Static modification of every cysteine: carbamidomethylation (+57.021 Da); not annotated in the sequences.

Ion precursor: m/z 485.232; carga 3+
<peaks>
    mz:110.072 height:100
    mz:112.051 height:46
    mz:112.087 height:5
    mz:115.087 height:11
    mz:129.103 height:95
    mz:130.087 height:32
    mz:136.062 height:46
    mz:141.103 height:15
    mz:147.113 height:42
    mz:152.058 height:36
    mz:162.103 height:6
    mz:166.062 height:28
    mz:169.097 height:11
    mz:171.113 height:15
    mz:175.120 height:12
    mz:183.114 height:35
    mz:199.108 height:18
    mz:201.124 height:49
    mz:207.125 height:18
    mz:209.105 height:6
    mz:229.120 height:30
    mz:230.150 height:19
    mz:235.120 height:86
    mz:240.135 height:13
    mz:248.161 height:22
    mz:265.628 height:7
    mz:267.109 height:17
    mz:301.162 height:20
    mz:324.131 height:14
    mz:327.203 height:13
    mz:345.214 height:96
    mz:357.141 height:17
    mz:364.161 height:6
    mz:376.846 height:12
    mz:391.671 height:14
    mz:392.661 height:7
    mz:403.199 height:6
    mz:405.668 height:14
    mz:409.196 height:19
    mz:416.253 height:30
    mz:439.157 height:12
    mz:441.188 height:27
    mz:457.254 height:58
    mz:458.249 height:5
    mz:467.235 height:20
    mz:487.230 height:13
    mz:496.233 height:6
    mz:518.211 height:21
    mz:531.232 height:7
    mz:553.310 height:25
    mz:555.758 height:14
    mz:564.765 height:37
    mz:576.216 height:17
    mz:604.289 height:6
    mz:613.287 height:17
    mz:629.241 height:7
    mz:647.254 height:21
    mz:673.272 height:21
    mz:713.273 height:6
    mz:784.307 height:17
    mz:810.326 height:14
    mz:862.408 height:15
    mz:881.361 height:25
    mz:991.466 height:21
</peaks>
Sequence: IDPHEGHDHAPTK
Assignment confidence: 0.99
Competing matches: none
Modified residues: none | Elemental formula: C62H92N20O21 | Matched intensity: 51% | Cleavages seen: 10 of 12 | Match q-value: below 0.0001 | From protein: Translocation protein SEC62 (NCU06333, Q7SA98) | Protein positions: 195-207
Identified fragments:
110.072	imm. H
129.103	y1-H2O
130.087	y1-NH3
147.113	y1
201.124	a2
229.120	b2
230.150	y2-H2O
248.161	y2
324.131	HEG internal
327.203	y3-H2O
345.214	y3
364.161	PHE internal
376.846	y10³⁺
403.199	y7²⁺
409.196	y11³⁺
416.253	y4
439.157	EGHD internal
487.230	y9-H2O²⁺
496.233	y9²⁺
553.310	y5
555.758	y10-H2O²⁺
564.765	y10²⁺
604.289	y11-H2O²⁺
613.287	y11²⁺
673.272	PHEGHD internal
862.408	y8
991.466	y9

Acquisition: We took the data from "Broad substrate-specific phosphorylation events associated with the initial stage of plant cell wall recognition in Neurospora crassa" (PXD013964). Species sampled: Neurospora crassa. Conditions of this sample: strain: FGSC 2489; genotype: wild type; medium: Vogel's salts, pre-grown on 2% sucrose; treatment: cellobiose; dose: 0.5%; time: 2 minute. Protease: trypsin. Data acquired on Q Exactive.